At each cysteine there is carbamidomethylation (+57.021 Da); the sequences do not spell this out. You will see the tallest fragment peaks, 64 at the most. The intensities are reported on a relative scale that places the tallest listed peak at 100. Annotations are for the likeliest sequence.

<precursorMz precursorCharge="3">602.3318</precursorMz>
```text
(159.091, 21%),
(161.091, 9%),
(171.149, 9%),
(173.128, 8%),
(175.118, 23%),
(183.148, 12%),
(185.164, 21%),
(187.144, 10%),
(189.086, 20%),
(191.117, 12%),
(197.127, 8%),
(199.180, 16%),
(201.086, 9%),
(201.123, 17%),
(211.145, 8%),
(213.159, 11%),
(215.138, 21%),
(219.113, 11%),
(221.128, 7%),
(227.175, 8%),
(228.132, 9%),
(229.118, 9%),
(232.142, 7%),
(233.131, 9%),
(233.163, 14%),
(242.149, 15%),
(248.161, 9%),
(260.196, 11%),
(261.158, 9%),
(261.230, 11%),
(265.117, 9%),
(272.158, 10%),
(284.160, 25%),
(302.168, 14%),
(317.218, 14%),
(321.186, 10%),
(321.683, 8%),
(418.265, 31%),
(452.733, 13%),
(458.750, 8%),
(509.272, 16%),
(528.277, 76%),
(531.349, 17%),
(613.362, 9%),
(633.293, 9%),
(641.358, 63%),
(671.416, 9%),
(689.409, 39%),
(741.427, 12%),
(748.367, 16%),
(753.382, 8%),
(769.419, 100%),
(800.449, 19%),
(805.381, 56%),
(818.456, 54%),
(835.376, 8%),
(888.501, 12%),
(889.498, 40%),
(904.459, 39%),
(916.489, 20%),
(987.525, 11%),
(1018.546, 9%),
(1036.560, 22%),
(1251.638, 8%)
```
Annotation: y2 +LK at 260.196, y3 +G at 317.218, y4 +T at 418.265, y5 +I at 531.349, y8 +ESA at 818.456, y9 +A at 889.498, y10 +F at 1036.560, b4 at 528.277, b5 +L at 641.358, b5++ at 321.186, b6 +Q at 769.419, b7 +F at 916.489, b7++ at 458.750, b8 +A at 987.525, y4-NH3++ at 201.123, y8-H2O at 800.449, y10-H2O at 1018.546, a5 at 613.362, a6 at 741.427, int IT-CO at 187.144, int FA-CO at 191.117, int IT-H2O at 197.127, int LL-CO at 199.180, int AE at 201.086, int IT at 215.138, int FA at 219.113, int LL at 227.175, int LQ at 242.149, int SAI at 272.158
Best match: REELLQFAESAITGLK
Chance of being right: 99%
Monoisotopic mass: 1803.9731 Da; Mass error: +0.3 ppm; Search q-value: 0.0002; Precursor neutral mass: 1803.974 Da; Order taken from the database: R1-L4, E9-A11, L15-K16

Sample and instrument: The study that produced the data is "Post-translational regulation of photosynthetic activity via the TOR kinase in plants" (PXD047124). Organism: Nicotiana benthamiana. Agroinfiltrated leaves; biotin-labelled proteins enriched on streptavidin beads, or GFP-fusions immunoprecipitated with anti-GFP nanobody beads; on-bead or S-trap trypsin digestion; C18 nanoLC, Q Exactive Plus positive mode, top-10 DDA. Experimental condition: material: leaf; treatment: biotin labelling; time: 30 min; extract: streptavidin enrichment of biotinylated proteins. Protease used: trypsin. Fragmentation method: HCD.